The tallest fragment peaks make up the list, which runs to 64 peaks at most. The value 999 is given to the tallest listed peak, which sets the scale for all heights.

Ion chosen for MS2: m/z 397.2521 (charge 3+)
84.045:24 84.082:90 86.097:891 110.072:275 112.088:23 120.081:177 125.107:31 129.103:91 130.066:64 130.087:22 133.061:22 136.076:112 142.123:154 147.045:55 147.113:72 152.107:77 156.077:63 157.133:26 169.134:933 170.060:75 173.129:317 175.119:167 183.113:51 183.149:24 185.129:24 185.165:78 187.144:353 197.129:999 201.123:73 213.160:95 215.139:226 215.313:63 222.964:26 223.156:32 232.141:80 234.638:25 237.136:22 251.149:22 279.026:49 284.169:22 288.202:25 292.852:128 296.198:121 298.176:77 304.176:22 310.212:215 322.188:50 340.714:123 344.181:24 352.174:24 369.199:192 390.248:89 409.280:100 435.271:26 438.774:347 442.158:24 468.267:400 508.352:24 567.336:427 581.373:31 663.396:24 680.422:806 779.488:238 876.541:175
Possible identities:
1. LTVPVLVVHGR, 0.99
Calculated monoisotopic mass: 1188.7343 Da | Error: +0.2 ppm | Bond coverage: 9 of 10 | Source protein: Hydrolase (FRAAL5012, Q0RFT9) | Location: 148-158 | Order not shown by the fragments: L1-T2
Identified fragments: 197.129 = b2-H2O, 86.097 = immonium L/I, 680.422 = y6, 567.336 = y5, 468.267 = y4, 187.144 = a2, 438.774 = y8 2+, 173.129 = TV-CO internal, 110.072 = immonium H, 779.488 = y7, 215.139 = b2, 310.212 = PVL internal, 369.199 = y3, 876.541 = y8, 175.119 = y1, 292.852 = y8 3+, 340.714 = y6 2+, 296.198 = b3-H2O, 409.280 = VPVL internal, 213.160 = VL internal, 390.248 = y7 2+, 232.141 = y2, 185.165 = VL-CO internal, 298.176 = TVP internal, 201.123 = TV internal, 183.113 = TV-H2O internal, 234.638 = y4 2+, 663.396 = y6-NH3, 508.352 = PVLVV internal, 352.174 = y3-NH3, 112.088 = immonium R-NH3, 237.136 = VH internal, 284.169 = y5 2+

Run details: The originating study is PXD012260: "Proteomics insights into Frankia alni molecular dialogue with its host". Organism: Frankia alni ACN14a. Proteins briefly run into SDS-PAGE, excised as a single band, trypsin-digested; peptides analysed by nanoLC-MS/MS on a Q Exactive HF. Recorded for this sample: strain: ACN14a. Digestion: trypsin.